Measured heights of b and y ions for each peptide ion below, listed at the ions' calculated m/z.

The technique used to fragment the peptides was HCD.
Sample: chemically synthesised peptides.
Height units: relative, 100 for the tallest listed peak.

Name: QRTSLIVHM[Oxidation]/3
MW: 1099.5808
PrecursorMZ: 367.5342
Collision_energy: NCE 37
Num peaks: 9
166.053 38 y1
285.167 15 b2
303.112 100 y2
350.211 26 b6²⁺
386.215 8 b3
402.181 35 y3
473.247 62 b4
515.265 11 y4
586.331 23 b5

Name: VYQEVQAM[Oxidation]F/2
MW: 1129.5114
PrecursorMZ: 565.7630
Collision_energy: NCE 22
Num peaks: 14
166.086 100 y1
263.139 18 b2
313.122 28 y2
384.159 30 y3
391.198 15 b3
512.217 30 y4
520.240 29 b4
611.286 11 y5
619.309 25 b5
740.328 5 y6
747.367 18 b6
818.404 25 b7
868.387 12 y7
965.440 36 b8

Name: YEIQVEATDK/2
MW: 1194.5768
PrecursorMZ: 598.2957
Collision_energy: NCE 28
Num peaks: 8
147.113 4 y1
293.113 100 b2
395.701 2 y7²⁺
406.197 36 b3
452.243 7 y8²⁺
790.394 38 y7
903.478 49 y8
1032.521 6 y9

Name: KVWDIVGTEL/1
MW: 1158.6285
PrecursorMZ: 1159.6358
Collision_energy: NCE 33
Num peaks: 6
414.250 38 b3
529.277 100 b4
642.361 79 b5
741.429 71 b6
798.451 17 b7
899.499 25 b8